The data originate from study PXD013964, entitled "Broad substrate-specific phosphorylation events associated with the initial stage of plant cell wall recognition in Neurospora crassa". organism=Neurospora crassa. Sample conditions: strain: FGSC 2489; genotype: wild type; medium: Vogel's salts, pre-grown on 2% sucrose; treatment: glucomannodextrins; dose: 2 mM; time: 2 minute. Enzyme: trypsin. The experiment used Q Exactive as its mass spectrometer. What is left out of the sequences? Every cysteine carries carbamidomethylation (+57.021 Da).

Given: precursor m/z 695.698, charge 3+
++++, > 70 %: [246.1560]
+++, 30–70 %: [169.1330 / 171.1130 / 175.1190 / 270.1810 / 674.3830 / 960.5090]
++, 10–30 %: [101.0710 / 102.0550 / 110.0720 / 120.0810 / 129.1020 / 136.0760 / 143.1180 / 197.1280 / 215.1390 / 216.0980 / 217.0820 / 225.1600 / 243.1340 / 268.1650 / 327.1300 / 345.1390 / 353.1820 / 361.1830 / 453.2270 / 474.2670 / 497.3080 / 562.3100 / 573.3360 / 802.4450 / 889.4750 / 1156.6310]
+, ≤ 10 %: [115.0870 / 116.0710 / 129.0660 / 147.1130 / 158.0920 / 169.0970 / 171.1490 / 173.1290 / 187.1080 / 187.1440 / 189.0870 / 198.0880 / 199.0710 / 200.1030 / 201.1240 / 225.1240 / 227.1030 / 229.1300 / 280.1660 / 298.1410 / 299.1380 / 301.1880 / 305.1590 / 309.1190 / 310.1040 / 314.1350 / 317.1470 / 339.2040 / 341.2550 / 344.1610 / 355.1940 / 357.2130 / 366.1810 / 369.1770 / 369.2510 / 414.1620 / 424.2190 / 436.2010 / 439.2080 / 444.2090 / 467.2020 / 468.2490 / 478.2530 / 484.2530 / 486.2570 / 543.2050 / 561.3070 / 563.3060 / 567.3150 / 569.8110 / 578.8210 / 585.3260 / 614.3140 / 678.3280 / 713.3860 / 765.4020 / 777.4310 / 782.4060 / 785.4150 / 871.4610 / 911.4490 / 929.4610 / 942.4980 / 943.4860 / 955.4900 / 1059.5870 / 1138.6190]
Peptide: VAVVSEQSEPVASQTVLDAR
Confidence in the match: 0.99
Modified residues: none
Calculated monoisotopic mass: 2084.0750 Da
Explained intensity: 69%
Bonds covered: 16 of 19
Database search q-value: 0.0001
Organism: Neurospora crassa
Stretches of unproven order: V1-A2, S5-E6, S8-E9
Identified fragments: y2 246.1560 | b2 171.1130 | b3 270.1810 | y6 674.3830 | internal PV-CO 169.1330 | y9 960.5090 | y1 175.1190 | y8 889.4750 | internal PV 197.1280 | imm. Q 101.0710 | y5 573.3360 | y11 1156.6310 | a2 143.1180 | y4 474.2670 | y3 361.1830 | y7 802.4450 | internal PVA 268.1650 | internal SEQ 345.1390 | internal QS 216.0980 | imm. E 102.0550 | internal SE 217.0820 | internal SEQ-H2O 327.1300 | y11-H2O 1138.6190 | internal SQT-H2O 299.1380 | internal SE-H2O 199.0710 | y1-NH3 158.0920 | y7-NH3 785.4150 | b9-H2O 911.4490 | y3-NH3 344.1610 | y9-NH3 943.4860 | b6-H2O 567.3150 | y10 1059.5870 | b4 369.2510 | a4 341.2550 | b9 929.4610 | y9-H2O 942.4980 | internal VSEQ 444.2090 | internal TV-CO 173.1290 | internal TV 201.1240 | internal QS-H2O 198.0880 | b7 713.3860 | y8-H2O 871.4610 | internal VS 187.1080 | y11++ 578.8210 | y2-NH3 229.1300 | y11-H2O++ 569.8110 | internal EP 227.1030 | b8-H2O 782.4060 | internal SE-CO 189.0870 | internal AVVS 357.2130 | b6 585.3260 | internal VS-H2O 169.0970 | internal SQT 317.1470 | internal SEP 314.1350